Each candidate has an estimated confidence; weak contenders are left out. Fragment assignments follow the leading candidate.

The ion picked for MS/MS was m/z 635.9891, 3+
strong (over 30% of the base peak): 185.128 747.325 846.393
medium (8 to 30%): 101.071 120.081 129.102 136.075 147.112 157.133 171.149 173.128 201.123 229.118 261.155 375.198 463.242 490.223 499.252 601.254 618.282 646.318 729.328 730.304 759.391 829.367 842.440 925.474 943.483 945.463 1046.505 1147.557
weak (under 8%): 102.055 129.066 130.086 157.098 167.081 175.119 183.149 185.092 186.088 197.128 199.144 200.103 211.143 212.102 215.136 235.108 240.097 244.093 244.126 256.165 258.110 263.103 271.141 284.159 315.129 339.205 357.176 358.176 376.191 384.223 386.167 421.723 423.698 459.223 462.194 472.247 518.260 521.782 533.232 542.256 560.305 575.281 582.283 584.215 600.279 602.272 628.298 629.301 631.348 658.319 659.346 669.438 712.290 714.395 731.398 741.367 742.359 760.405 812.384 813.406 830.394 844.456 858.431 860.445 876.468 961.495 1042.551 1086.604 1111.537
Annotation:
147.112 → y_1 +K
261.155 → y_2 +N
375.198 → y_3 +N
490.223 → y_4 +D
618.282 → y_5 +Q
747.325 → y_6 +E
846.393 → y_7 +V
423.698 → y_7++
945.463 → y_8 +V
1046.505 → y_9 +T
1147.557 → y_10 +T
185.128 → b_2 +LA
256.165 → b_3 +A
384.223 → b_4 +Q
499.252 → b_5 +D
646.318 → b_6 +F
860.445 → b_8 +LT
961.495 → b_9 +T
129.102 → y_1-H2O
130.086 → y_1-NH3
244.126 → y_2-NH3
601.254 → y_5-NH3
730.304 → y_6-NH3
829.367 → y_7-NH3
842.440 → b_8-H2O
943.483 → b_9-H2O
1042.551 → b_10-H2O
157.133 → a_2
171.149 → internal-VV-CO
173.128 → internal-TV-CO
197.128 → internal-LT-H2O
199.144 → internal-VV
200.103 → internal-AQ
201.123 → internal-TV
215.136 → internal-LT
229.118 → internal-VE
235.108 → internal-DF-CO
240.097 → internal-EQ-H2O
244.093 → internal-QD
258.110 → internal-EQ
263.103 → internal-DF
271.141 → internal-AAQ
315.129 → internal-AQD
357.176 → internal-VEQ
386.167 → internal-AAQD
462.194 → internal-AQDF
101.071 → imm Q
102.055 → imm E
120.081 → imm F
ID: LAAQDFLTTVVEQDNNK
Certainty: 0.99
PTMs: none; Molecular formula: C82H132N22O30; Calculated monoisotopic mass: 1904.9480 Da; Precursor error: -1.3 ppm; Explained intensity: 72%; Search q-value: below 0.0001; Neutral mass: 1904.945 Da; Order taken from the database: L1-A2

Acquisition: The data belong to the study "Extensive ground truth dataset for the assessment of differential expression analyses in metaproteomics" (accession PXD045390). Protease used: trypsin. Fragmentation: HCD; instrument: Orbitrap Exploris 480.